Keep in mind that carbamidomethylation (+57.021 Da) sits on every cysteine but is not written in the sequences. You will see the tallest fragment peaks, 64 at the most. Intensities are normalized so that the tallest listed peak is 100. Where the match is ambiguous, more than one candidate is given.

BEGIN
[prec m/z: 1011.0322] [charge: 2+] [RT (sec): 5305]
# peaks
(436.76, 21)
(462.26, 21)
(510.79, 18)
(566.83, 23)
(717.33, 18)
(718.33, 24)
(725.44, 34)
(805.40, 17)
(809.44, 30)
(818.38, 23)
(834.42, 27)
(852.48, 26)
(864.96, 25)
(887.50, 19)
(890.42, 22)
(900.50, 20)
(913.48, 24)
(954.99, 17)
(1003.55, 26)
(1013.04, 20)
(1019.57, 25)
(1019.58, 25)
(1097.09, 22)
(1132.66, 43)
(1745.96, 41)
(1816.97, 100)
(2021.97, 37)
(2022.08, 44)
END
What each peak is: 717.33 = y6; 818.38 = y7; 725.44 = b6; 1019.57 = b8; 1132.66 = b9; 566.83 = b9^2+; 809.44 = b14^2+; 1745.96 = b15; 1816.97 = b16; 864.96 = b15-NH3^2+
Proposed peptides:
1. KIQNQLFFIATQNAQAW (near certain, 99%)
Mods: none | Monoisotopic mass: 2020.0530 Da | Precursor mass error: -1.6 ppm | Matched intensity: 46% | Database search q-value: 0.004 | Protein match: Tail fiber protein (A0A6M4B7C7) | Residues: 79-95 | Measured neutral mass: 2020.050 Da | Cleavage: one end was not made by the enzyme | Order not fixed by the main ion series: K1-L6, Q12-A14

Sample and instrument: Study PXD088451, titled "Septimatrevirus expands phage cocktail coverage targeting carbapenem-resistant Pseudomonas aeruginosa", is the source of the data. The proteins underwent trypsin digestion. Instrument = timsTOF HT.